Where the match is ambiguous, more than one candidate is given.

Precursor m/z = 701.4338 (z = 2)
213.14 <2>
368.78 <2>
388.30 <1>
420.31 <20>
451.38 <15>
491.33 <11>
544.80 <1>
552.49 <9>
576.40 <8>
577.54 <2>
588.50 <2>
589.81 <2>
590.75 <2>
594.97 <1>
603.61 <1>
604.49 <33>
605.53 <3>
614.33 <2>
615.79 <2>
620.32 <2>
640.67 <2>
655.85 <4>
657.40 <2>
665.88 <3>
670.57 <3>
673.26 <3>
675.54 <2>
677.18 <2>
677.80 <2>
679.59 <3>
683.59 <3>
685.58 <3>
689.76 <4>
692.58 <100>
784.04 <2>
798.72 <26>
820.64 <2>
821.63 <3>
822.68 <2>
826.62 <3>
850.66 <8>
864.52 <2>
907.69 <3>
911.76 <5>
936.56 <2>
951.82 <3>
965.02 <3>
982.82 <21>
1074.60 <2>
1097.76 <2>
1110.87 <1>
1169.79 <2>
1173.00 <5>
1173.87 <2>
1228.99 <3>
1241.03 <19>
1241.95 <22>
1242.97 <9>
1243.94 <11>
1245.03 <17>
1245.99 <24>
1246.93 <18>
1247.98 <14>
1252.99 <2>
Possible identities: {"(tmtpro)-DAIVFTK(tmtpro)": "75%", "(tmtpro)-DALVFTK(tmtpro)": "10%", "other": "15%"}
Mass alone cannot separate the I and L versions.
Peak identities for the first candidate: 451.38 (y1); 552.49 (y2); 798.72 (y4); 911.76 (y5); 982.82 (y6); 420.31 (b1); 491.33 (b2); 604.49 (b3); 850.66 (b5); 951.82 (b6); 685.58 (b4-H2O); 576.40 (a3); 692.58 (precursor-H2O^2+); 605.53 (b3 isotope)

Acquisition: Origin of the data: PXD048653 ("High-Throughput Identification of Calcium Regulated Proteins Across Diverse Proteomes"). Material from Homo sapiens was analysed. Conditions of this sample: strain: HEK293T; material: cell lysate, soluble fraction after heating; treatment: thermal gradient 42-62 °C (PISA). The digestion used trypsin. Tandem mass spectra were obtained on Orbitrap Eclipse by means of CID fragmentation. The fragment scans are low resolution (about ±0.5 m/z).